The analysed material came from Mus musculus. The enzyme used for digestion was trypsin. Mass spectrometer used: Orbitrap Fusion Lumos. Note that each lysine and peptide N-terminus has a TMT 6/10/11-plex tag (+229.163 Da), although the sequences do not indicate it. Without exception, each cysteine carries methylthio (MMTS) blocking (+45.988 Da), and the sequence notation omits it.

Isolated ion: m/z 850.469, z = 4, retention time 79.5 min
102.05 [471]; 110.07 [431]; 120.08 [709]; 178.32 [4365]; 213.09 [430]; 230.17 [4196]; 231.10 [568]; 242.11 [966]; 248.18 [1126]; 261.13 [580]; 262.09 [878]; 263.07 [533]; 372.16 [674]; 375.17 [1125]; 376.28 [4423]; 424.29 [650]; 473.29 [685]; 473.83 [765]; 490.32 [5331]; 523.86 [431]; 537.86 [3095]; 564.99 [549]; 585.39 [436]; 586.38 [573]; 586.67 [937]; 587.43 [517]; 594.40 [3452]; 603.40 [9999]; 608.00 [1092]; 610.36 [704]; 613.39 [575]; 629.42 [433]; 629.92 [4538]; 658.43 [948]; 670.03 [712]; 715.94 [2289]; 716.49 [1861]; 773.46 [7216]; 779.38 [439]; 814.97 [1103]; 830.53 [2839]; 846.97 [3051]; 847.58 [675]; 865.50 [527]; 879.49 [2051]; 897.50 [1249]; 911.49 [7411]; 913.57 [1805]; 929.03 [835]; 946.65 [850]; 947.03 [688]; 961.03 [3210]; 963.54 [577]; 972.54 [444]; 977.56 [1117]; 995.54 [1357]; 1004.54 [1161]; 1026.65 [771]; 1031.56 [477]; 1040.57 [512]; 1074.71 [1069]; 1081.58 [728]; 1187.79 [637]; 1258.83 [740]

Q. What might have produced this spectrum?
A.
#1 KLFVQLAGDDM[+15.9949]EVSATELM[+15.9949]NILNK, firm, 99%

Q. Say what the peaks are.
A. 102.05 -> immonium E; 120.08 -> immonium F; 213.09 -> int(TE-H2O); 230.17 -> intact tag; 231.10 -> int(TE); 261.13 -> int(LM[+15.9949]); 262.09 -> int(M[+15.9949]N); 263.07 -> int(DM[+15.9949]); 375.17 -> int(LM[+15.9949]N); 376.28 -> y(1); 424.29 -> b(3)++; 473.29 -> y(2)-NH3; 473.83 -> b(4)++; 490.32 -> y(2); 537.86 -> b(5)++; 585.39 -> b(6)-H2O++; 586.38 -> y(3)-NH3; 587.43 -> b(1); 594.40 -> b(6)++; 603.40 -> y(3); 629.92 -> b(7)++; 658.43 -> b(8)++; 715.94 -> b(9)++; 716.49 -> y(4); 773.46 -> b(10)++; 830.53 -> y(5); 846.97 -> b(11)++; 847.58 -> b(3); 911.49 -> b(12)++; 913.57 -> y(6)-CH4SO; 946.65 -> b(4); 961.03 -> b(13)++; 977.56 -> y(6); 995.54 -> b(14)-H2O++; 1004.54 -> b(14)++; 1026.65 -> y(7)-CH4SO; 1031.56 -> b(15)-NH3++; 1074.71 -> b(5); 1081.58 -> b(16)-H2O++; 1187.79 -> b(6); 1258.83 -> b(7)

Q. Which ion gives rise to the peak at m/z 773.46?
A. The ion at m/z 773.46 is b(10)++, corresponding to the first 10 residues (KLFVQLAGDD), charge 2+.

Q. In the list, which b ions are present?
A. b1, b3, b4, b5, b6, b7, b8, b9, b10, b11, b12, b13 and b14.

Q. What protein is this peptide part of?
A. Calpain small subunit 1 (Capns1, O88456), residues 103 to 126.